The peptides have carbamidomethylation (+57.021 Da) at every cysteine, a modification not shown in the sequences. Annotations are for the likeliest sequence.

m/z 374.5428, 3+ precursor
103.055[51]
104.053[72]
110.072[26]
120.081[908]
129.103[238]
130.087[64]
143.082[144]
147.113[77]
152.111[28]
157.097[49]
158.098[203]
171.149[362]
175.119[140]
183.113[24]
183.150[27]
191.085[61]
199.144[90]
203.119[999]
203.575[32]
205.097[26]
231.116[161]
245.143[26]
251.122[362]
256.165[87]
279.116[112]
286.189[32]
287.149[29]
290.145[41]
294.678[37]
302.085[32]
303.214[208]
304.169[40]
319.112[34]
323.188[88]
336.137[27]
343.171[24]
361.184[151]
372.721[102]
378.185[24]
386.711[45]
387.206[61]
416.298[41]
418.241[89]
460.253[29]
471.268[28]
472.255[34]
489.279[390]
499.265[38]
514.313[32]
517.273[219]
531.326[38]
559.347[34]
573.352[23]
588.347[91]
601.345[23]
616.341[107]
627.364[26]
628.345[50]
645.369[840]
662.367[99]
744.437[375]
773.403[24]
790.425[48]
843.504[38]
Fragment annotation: Imm-M = 104.053; Imm-F = 120.081; y1-H2O = 129.103; y1-NH3 = 130.087; y1 = 147.113; y2 2+ = 152.111; int(VG) = 157.097; int(VV-CO) = 171.149; int(VV) = 199.144; int(MV) = 231.116; y4 2+ = 245.143; a2 = 251.122; int(VVG) = 256.165; b2 = 279.116; y2-NH3 = 286.189; y5 2+ = 294.678; y2 = 303.214; y6 2+ = 323.188; int(ADR) = 343.171; y7 2+ = 372.721; b3 = 378.185; int(MVVG) = 387.206; y3 = 418.241; y4-H2O = 471.268; y4-NH3 = 472.255; y4 = 489.279; y5 = 588.347; y6-NH3 = 628.345; y6 = 645.369; y7 = 744.437; y8 = 843.504
Peptide matches: {"FMVVGVADRK": 0.99}
Modifications: none | Share of listed intensity explained: 64% | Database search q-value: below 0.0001 | Protein: Lipoprotein (HCBAA847_0715, A0AAI8MLV0) | Residues: 529-538 | Taxon: Helicobacter cinaedi | Observed mass: 1120.607 Da

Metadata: The biological source of the sample is Helicobacter cinaedi CCUG 18818 = ATCC BAA-847. For digestion, trypsin was used. Data were collected on Q Exactive HF.